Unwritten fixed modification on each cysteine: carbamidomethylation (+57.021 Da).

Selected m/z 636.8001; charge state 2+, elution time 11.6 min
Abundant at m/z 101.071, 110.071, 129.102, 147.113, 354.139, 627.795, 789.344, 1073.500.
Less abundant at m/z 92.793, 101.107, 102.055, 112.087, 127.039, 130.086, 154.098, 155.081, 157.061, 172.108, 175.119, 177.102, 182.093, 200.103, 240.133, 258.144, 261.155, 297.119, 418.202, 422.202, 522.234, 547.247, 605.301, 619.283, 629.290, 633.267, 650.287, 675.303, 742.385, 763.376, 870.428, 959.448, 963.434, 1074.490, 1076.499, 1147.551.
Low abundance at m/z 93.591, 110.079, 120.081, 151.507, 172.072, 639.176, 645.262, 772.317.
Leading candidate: QANGLNQENER (firm)
PTMs: none | Formula: C49H81N19O21 | Error: +0.2 ppm | Backbone bonds with an ion: 7 of 10 | From protein: Laminin subunit alpha-3 (LAMA3, Q16787) | Organism: Homo sapiens | Measured neutral mass: 1271.586 Da
Fragment annotation: 101.071 a1, 102.055 Imm-E, 112.087 Imm-R-NH3, 172.072 int(NG), 172.108 a2, 175.119 y1, 182.093 b2-H2O, 200.103 b2, 297.119 b3-NH3, 354.139 b4-NH3, 418.202 y3, 547.247 y4, 627.795 p-H2O²⁺, 675.303 y5, 772.317 y6-NH3, 789.344 y6, 959.448 y8, 1073.500 y9

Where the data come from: Source species: Homo sapiens. Proteolysis: trypsin. Note that fragmentation was by HCD.